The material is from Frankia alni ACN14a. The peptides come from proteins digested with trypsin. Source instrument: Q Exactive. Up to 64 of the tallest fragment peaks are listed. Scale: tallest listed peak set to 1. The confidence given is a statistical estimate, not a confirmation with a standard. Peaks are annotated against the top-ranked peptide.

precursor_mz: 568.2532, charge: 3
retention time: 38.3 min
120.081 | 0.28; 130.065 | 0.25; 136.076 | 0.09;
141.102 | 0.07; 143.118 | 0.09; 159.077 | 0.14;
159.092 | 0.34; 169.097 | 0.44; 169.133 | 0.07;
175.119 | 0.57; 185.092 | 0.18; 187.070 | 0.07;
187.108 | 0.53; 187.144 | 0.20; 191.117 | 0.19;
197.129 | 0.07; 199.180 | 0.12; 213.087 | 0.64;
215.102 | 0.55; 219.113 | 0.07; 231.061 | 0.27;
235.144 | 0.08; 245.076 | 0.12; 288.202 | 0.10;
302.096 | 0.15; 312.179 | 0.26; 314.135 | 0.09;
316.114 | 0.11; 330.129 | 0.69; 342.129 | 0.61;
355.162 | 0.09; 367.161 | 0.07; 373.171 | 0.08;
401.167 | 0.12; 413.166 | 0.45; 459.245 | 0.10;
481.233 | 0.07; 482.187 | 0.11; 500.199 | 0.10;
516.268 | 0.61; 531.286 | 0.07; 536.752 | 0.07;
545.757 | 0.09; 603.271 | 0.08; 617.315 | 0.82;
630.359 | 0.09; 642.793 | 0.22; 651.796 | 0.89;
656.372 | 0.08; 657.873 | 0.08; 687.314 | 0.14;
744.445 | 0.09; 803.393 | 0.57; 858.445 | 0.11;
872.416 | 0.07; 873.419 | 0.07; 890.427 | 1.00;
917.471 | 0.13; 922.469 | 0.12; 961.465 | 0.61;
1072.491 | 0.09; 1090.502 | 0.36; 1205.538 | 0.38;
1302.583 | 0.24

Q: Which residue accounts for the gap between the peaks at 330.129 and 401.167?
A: Taking the difference yields 71.038, in agreement with alanine (A), residue mass 71.037.

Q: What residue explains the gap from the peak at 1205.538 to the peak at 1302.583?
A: Gap 97.045: proline (P), residue mass 97.053.

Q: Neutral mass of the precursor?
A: The neutral mass is 1701.738 Da, from (m/z − 1.00728) × 3.

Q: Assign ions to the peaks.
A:
y1: 175.119
y2: 312.179
y3: 459.245
y4: 516.268
y5: 617.315
y6: 803.393
y7: 890.427
y8: 961.465
y8++: 481.233
y9: 1090.502
y9++: 545.757
y10: 1205.538
y10++: 603.271
y11: 1302.583
y11++: 651.796
y12++: 687.314
b2: 215.102
b3: 330.129
b4: 401.167
y7-H2O: 872.416
y9-H2O: 1072.491
y9-H2O++: 536.752
y11-H2O++: 642.793
a2: 187.108
a4: 373.171
int AP-CO: 141.102
int AS: 159.077
int AP: 169.097
int PD-CO: 185.092
int DA: 187.070
int PD: 213.087
int DD: 231.061
int DE: 245.076
int DDA: 302.096
int DEA: 316.114
int PDE: 342.129
int APDE: 413.166
int PDEAS: 500.199
imm(F): 120.081
imm(W): 159.092
y7-H2O iso1: 873.419

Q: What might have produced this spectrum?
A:
1. VDDAPDEASWTGFHR [0.99]

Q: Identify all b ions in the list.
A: b2, b3 and b4.